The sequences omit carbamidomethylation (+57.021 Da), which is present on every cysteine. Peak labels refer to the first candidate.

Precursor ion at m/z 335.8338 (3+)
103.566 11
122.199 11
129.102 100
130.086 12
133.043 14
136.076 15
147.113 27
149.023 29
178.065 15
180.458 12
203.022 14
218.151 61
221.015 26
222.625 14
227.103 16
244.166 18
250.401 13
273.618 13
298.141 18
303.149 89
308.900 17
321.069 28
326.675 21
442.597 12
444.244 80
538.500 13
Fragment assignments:
147.113 y1
218.151 y2
444.244 y4
222.625 y4++
321.069 b2
129.102 y1-H2O
130.086 y1-NH3
133.043 a1
298.141 internal-PEA
Interpretation: CCKLPEAK
Chance of being right: 98%
Molecular formula: C41H72N12O13S2 | Calculated mass: 1004.4783 Da | Mass error: +1.2 ppm | Intensity explained: 51% | Bonds covered: 4 of 7 | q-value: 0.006 | Neutral mass: 1004.480 Da

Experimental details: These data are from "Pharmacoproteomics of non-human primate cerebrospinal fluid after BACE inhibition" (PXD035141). The sample was obtained from Macaca mulatta. Experimental condition: material: cerebrospinal fluid. Protease: trypsin. Spectra from Q Exactive, fragmentation method HCD.